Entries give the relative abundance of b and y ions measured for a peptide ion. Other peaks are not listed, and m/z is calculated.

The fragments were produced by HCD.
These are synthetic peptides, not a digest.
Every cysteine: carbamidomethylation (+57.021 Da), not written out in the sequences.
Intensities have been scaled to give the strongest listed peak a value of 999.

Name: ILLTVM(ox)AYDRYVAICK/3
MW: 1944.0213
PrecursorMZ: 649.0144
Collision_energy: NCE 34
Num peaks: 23
147.113 222 y1
227.175 796 b2
307.143 999 y2
340.259 32 b3
420.228 183 y3
455.252 16 y7²⁺
491.265 209 y4
512.766 9 y8²⁺
590.333 34 y5
629.816 78 y10²⁺
703.334 149 y11²⁺
752.868 142 y12²⁺
803.392 205 y13²⁺
859.934 212 y14²⁺
909.497 84 y7
916.476 56 y15²⁺
1024.524 57 y8
1036.538 13 b9
1187.588 97 y9
1258.625 107 y10
1405.660 37 y11
1504.729 10 y12
1525.808 16 b13

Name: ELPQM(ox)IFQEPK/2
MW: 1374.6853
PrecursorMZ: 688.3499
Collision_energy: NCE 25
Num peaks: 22
147.113 2 y1
243.134 22 b2
244.166 49 y2
340.187 1 b3
373.208 14 y3
454.731 1 y7²⁺
468.245 1 b4
501.267 14 y4
518.760 8 y8²⁺
567.287 999 y9²⁺
615.281 3 b5
623.829 11 y10²⁺
648.335 43 y5
728.365 3 b6
761.419 19 y6
875.433 2 b7
908.455 28 y7
1003.492 2 b8
1036.513 9 y8
1132.534 4 b9
1133.566 49 y9
1246.650 1 y10

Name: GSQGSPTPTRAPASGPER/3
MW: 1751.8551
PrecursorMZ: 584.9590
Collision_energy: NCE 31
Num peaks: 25
145.061 33 b2
175.119 34 y1
273.119 28 b3
330.141 24 b4
357.182 10 y7²⁺
401.214 5 y3
417.173 28 b5
458.236 11 y4
470.752 7 y9²⁺
485.241 2 b10²⁺
520.760 2 b11²⁺
521.275 4 y10²⁺
545.268 21 y5
569.286 2 b12²⁺
569.802 214 y11²⁺
616.305 14 y6
620.326 50 y12²⁺
648.321 5 b14²⁺
668.852 999 y13²⁺
712.368 210 y14²⁺
713.358 91 y7
740.879 641 y15²⁺
784.395 19 y8
804.908 55 y16²⁺
1040.512 2 b11

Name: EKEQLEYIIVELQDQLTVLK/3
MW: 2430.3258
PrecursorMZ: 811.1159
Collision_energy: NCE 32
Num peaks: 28
147.113 423 y1
258.145 41 b2
260.197 580 y2
359.265 304 y3
460.313 586 y4
460.722 30 b7²⁺
472.774 73 y8²⁺
517.264 359 b8²⁺
529.316 129 y9²⁺
573.397 242 y5
573.806 252 b9²⁺
623.340 90 b10²⁺
628.330 291 b5
643.372 40 y11²⁺
687.861 107 b11²⁺
701.456 286 y6
757.373 77 b6
816.483 888 y7
920.436 71 b7
944.541 999 y8
986.517 51 b16²⁺
1033.520 827 b8
1057.625 616 y9
1146.604 545 b9
1186.668 716 y10
1245.672 165 b10
1285.736 449 y11
1374.715 159 b11

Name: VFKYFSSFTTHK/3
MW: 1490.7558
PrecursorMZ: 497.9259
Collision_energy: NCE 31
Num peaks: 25
147.113 266 y1
243.637 95 y4²⁺
247.144 349 b2
284.172 580 y2
317.171 202 y5²⁺
360.687 169 y6²⁺
375.239 59 b3
385.219 467 y3
386.705 31 b6²⁺
404.203 121 y7²⁺
477.738 42 y8²⁺
486.267 999 y4
538.302 138 b4
559.269 167 y9²⁺
623.317 871 y10²⁺
633.336 656 y5
673.332 68 b11²⁺
685.371 122 b5
696.851 613 y11²⁺
720.367 622 y6
772.403 104 b6
807.400 669 y7
859.435 108 b7
954.468 627 y8
1117.531 935 y9